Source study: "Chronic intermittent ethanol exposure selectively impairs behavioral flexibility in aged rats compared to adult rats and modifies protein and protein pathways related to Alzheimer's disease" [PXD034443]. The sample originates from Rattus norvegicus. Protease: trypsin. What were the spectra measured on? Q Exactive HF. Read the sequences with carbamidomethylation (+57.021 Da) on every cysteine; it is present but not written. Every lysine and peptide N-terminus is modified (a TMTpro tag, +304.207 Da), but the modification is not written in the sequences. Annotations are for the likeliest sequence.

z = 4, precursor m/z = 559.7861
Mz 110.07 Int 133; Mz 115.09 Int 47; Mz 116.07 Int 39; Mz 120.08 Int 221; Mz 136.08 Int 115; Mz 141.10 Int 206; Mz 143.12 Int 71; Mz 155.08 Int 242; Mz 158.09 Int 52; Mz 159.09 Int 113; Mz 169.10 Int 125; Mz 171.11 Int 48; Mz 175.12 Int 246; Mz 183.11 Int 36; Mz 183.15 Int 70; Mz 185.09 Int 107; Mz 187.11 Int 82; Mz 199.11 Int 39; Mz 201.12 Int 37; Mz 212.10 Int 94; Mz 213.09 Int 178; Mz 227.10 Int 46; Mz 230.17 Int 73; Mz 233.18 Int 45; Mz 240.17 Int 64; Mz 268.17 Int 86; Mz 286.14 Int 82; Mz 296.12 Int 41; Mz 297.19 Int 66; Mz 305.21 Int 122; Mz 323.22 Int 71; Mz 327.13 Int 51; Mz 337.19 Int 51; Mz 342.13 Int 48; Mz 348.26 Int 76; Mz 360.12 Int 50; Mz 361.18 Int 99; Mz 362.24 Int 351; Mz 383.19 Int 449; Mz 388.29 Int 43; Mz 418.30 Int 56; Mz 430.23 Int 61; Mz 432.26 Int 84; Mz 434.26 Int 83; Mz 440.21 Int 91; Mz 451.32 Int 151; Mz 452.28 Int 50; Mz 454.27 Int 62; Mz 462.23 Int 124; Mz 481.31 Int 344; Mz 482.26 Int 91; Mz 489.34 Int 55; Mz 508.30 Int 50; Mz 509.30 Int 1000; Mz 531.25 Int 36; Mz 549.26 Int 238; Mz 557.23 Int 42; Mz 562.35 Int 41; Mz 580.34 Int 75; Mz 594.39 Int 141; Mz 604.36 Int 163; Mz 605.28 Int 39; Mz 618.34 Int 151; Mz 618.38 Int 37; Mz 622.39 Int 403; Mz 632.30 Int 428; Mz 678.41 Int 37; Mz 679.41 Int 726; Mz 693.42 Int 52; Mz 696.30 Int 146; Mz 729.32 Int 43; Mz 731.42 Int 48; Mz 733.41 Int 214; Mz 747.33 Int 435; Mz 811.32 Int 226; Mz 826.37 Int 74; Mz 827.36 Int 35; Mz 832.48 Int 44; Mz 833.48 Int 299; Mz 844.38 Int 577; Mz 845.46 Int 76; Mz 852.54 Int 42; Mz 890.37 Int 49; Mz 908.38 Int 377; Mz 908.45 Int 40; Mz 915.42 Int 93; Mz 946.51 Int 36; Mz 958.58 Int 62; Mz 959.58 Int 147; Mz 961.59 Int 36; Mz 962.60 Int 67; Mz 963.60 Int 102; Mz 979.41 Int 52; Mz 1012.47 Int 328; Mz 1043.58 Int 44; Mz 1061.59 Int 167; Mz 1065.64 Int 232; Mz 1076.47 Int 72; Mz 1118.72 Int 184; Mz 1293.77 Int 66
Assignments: 509.30 = b2, 679.41 = b4, 844.38 = y8-CH4SO, 383.19 = internal PGID, 747.33 = y7-CH4SO, 632.30 = y6-CH4SO, 622.39 = b3, 908.38 = y8, 362.24 = b1, 481.31 = a2, 1012.47 = y10-CH4SO, 833.48 = b6, 175.12 = y1, 549.26 = y5, 811.32 = y7, 120.08 = immonium F, 1061.59 = b8, 696.30 = y6, 594.39 = a3, 462.23 = y4, 305.21 = intact tag, 361.18 = y3, 212.10 = internal GPG, 915.42 = y9-CH4SO, 482.26 = internal PGIDV, 268.17 = internal IGP, 286.14 = internal GID, 1076.47 = y10, 979.41 = y9, 158.09 = y1-NH3, 360.12 = internal PDM[Oxidation], 890.37 = y8-H2O, 1043.58 = b8-H2O, 531.25 = y5-H2O
Best candidate: GFIGPGIDVPAPDM[Oxidation]STGER, near certain, 99%
Formula: C91[13C]7H155N23[15N]2O32S | Calculated monoisotopic mass: 2235.1166 Da | Mass error: -0.6 ppm | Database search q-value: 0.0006 | Protein's organism: Rattus norvegicus | Measured neutral mass: 2235.115 Da | Residues whose order the peaks leave open: P5-G6, I7-D8, G17-E18